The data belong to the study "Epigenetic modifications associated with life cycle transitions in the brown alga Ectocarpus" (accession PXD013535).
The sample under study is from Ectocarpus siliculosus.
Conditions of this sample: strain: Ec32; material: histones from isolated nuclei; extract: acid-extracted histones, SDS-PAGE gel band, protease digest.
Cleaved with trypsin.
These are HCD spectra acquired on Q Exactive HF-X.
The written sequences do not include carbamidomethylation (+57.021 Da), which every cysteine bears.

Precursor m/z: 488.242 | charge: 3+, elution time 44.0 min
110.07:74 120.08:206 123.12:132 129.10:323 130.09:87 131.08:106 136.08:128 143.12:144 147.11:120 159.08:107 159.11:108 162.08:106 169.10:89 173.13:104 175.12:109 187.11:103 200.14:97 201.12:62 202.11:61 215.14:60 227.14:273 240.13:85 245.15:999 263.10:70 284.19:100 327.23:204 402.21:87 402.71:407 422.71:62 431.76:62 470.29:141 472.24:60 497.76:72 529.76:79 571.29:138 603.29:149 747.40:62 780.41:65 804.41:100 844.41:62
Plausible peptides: {"ASVFDVSHM(+15.99)GQIR": "high"}
Mods: oxidation on M9
Calculated mass: 1461.7034 Da
Matched intensity: 25%
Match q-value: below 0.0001
Precursor neutral mass: 1461.704 Da
Order not fixed by the main ion series: A1-S2, S7-I12
Fragment matches: y1 at 175.12, y7 at 844.41, y7 2+ at 422.71, y8 2+ at 472.24, y9 2+ at 529.76, y10 2+ at 603.29, b2 at 159.08, y7-CH4SO at 780.41, y9-CH4SO 2+ at 497.76, y10-CH4SO 2+ at 571.29, b3-H2O at 240.13, a2 at 131.08, imm H at 110.07, imm F at 120.08